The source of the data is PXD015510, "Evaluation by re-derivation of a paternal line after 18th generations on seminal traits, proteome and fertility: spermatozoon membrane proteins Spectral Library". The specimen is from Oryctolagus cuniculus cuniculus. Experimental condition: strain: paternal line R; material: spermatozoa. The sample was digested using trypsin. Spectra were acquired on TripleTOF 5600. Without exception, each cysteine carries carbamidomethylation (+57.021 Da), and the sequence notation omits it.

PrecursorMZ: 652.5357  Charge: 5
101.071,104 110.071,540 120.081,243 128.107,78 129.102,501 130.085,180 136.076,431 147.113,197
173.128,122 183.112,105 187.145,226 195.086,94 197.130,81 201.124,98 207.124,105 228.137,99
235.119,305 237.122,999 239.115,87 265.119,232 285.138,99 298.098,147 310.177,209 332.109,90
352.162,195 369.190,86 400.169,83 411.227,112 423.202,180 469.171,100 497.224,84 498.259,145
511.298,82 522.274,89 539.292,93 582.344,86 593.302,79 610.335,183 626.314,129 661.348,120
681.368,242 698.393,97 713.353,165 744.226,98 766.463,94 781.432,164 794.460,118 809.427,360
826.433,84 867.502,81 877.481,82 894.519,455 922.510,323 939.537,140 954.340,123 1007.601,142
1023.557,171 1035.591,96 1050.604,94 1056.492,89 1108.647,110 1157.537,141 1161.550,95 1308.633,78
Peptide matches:
- VTLPDRAVAAQLKVQVDCHTDDISGASTYK | 0.90
Modified residues: only the fixed ones | Molecular formula: C139H228N40O48S | Theoretical neutral mass: 3257.6350 Da | Precursor mass error: +2.2 ppm | Observed mass: 3257.642 Da | Order not fixed by the main ion series: V1-T2, L3-H19, G25-A26
Ions assigned: y(1) 147.113, y(2) 310.177, y(3) 411.227, y(4) 498.259, y(6) 626.314, y(7) 713.353, y(8) 826.433, y(10) 1056.492, y(11) 1157.537, b(2) 201.124, y(1)-H2O 129.102, y(1)-NH3 130.085, b(2)-H2O 183.112, a(2) 173.128, int(TDD) 332.109, int(PDR) 369.190, int(HTDD) 469.171, int(PDRAV) 539.292, int(PDRAVA) 610.335, imm(Q) 101.071, imm(H) 110.071, imm(Y) 136.076